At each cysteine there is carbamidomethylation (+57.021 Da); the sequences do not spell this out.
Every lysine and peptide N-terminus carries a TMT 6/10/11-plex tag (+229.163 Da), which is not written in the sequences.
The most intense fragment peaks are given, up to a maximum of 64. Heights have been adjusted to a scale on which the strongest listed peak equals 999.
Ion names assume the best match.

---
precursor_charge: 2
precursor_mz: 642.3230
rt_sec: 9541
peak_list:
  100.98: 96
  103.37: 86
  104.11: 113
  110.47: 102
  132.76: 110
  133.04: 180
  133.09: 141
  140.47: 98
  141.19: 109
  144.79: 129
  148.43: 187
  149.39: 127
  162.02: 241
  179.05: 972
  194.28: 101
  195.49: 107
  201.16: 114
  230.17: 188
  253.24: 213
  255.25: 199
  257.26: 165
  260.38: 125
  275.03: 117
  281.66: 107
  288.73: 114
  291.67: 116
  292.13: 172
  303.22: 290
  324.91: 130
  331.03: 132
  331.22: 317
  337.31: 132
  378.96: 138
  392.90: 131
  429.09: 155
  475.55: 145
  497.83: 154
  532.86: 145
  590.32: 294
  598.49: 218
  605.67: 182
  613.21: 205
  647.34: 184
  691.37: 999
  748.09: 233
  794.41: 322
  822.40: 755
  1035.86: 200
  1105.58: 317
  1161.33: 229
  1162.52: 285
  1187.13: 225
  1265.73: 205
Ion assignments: y_1 +C = 179.05, y_2 +L = 292.13, b_1 +T = 331.22, b_3 +VC = 590.32, b_4 +T = 691.37, b_5 +M = 822.40, b_8 +LGL = 1105.58, a_1 = 303.22, a_5 = 794.41, immonium C(cam) = 133.04, whole tag = 230.17
Best candidate: TVCTMLGLC
Posterior probability: 99%
PTMs: only the fixed ones
Formula: C50[13C]4H95N12[15N]O16S3
Precursor error: +2.2 ppm
Explained intensity: 43%
Taxon: Cyprinodon variegatus
Precursor neutral mass: 1282.631 Da
Specificity: one end was not made by the enzyme

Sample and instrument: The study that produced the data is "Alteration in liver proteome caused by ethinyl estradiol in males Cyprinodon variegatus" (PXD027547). Sample source (organism): Cyprinodon variegatus. Recorded for this sample: run type: fraction series; material: liver; sex: male; TMT mix: 5 ethinyl estradiol 100 ng/L pools and 5 solvent control (DMSO) pools; time: 7 days exposure. The protein sample was treated with trypsin for digestion. Spectra were acquired on LTQ Orbitrap Elite.